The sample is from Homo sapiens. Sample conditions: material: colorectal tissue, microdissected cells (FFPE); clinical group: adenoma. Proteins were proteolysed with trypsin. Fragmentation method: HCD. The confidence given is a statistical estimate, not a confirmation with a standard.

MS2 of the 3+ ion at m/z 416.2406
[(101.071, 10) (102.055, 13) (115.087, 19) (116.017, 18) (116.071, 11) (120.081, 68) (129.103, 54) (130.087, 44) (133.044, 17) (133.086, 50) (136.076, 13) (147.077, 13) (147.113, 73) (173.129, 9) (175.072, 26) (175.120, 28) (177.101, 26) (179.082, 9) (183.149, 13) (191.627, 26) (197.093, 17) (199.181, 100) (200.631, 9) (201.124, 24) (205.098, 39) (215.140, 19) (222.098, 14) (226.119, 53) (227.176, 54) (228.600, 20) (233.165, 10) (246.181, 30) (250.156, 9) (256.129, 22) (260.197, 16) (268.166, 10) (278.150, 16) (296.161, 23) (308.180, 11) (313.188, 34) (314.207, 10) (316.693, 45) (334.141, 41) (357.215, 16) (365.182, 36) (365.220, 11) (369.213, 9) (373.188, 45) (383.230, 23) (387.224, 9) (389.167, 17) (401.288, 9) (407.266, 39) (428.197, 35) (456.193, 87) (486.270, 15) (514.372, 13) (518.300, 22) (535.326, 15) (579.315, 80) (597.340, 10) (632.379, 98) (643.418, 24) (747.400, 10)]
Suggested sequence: LISSVDPQFLK
Assignment confidence: very high, 99%
Molecular formula: C58H95N13O17 | Calculated monoisotopic mass: 1245.6969 Da | Mass error: +2.5 ppm | Cleavages seen: 8 of 10 | Protein: Protein PBDC1 (PBDC1, Q9BVG4) | Residues: 53-63 | Taxon: Homo sapiens | Neutral mass: 1245.700 Da
Ion assignments: 101.071 imm(Q), 120.081 imm(F), 129.103 y1-H2O, 130.087 y1-NH3, 147.113 y1, 199.181 a2, 227.176 b2, 260.197 y2, 268.166 y4++, 308.180 y5-NH3++, 314.207 b3, 316.693 y5++, 373.188 int(PQF), 383.230 b4-H2O, 387.224 int(ISSV), 389.167 int(SSVD), 407.266 y3, 486.270 int(PQFL), 518.300 y4-NH3, 535.326 y4, 632.379 y5, 747.400 y6